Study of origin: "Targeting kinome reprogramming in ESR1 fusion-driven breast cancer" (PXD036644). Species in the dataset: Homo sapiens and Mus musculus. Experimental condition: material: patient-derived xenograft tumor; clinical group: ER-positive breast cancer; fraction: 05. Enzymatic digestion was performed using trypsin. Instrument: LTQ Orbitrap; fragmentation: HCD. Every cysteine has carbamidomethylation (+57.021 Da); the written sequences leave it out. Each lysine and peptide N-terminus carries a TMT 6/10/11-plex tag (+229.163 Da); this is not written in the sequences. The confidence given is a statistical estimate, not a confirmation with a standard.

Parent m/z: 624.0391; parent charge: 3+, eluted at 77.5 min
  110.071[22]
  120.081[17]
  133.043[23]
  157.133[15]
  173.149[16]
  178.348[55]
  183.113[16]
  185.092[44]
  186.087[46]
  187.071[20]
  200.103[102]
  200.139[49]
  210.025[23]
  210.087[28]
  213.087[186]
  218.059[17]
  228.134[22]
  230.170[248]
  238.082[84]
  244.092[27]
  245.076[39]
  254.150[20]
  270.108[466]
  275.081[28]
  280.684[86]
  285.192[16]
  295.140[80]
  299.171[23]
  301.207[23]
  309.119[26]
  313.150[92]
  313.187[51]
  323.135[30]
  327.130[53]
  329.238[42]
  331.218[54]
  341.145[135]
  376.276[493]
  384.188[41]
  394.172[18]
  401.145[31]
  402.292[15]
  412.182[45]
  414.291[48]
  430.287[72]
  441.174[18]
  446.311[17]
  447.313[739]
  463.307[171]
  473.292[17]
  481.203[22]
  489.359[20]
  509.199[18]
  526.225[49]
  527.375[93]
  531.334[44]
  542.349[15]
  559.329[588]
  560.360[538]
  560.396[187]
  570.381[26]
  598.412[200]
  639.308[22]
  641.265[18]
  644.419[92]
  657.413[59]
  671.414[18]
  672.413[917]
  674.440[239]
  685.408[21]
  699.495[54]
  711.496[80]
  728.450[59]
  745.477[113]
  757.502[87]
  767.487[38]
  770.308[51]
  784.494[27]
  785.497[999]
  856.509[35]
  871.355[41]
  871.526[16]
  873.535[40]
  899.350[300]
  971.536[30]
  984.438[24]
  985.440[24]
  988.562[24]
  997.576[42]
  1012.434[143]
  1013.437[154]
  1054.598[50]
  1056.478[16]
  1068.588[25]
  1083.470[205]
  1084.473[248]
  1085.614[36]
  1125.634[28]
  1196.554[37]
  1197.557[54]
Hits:
- TVELLPDGAANLAK (0.99)
Modified residues: only the fixed ones; Molecular formula: C78[13C]8H146N18[15N]2O25; Calculated mass: 1869.0977 Da; Precursor error: -1.2 ppm; Matched intensity: 63%; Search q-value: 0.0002; From protein: Coiled-coil domain-containing protein 22 (Ccdc22, Q9JIG7)
Peak assignments:
ion	m/z
b5	785.497
b4	672.413
y2	447.313
b3	559.329
y1	376.276
int PDG	270.108
cleaved tag	230.170
y4	674.440
y3	560.396
int PD	213.087
int PDGA	341.145
y5	745.477
int GAA	200.103
a4	644.419
a5	757.502
b2	430.287
y4-NH3	657.413
y5-NH3	728.450
b1	331.218
b8	1054.598
int NL-CO	200.139
int PDGAAN	526.225
int AN	186.087
int PDGAA	412.182
a3	531.334
int PD-CO	185.092
b7	997.576
y7	873.535
b5-H2O	767.487
y9	1085.614
y7-NH3	856.509
y8-NH3	971.536
b9	1125.634
int DGA	244.092
y9-NH3	1068.588
y8	988.562
int ANL	299.171
int NL	228.134
a2	402.292